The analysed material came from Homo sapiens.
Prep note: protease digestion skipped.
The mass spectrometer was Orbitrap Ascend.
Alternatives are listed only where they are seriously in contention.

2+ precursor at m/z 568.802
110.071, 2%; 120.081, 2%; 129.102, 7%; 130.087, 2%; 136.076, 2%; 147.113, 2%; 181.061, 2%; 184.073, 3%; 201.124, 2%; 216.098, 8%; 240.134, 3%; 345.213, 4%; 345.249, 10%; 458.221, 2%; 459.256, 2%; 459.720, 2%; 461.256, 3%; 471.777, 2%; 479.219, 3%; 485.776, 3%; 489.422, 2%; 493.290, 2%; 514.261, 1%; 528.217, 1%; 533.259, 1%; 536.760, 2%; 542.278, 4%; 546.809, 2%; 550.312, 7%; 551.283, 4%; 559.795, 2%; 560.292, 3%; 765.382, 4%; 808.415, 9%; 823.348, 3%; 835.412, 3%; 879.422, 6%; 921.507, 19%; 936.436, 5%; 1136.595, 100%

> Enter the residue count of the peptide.
It contains 9 residues.

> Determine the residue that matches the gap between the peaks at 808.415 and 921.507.
For a gap of 113.092, the match is leucine or isoleucine (L/I), with residue mass 113.084.

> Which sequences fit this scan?
1. SQIEKFQEK: 99%

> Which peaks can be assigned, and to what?
120.08 = imm. F; 129.10 = y1-H2O; 130.09 = y1-NH3; 147.11 = y1; 216.10 = b2; 458.22 = b4; 461.26 = y7++; 551.28 = y4; 559.80 = precursor-H2O++; 560.29 = precursor-NH3++; 808.42 = y6; 921.51 = y7; 1136.60 = precursor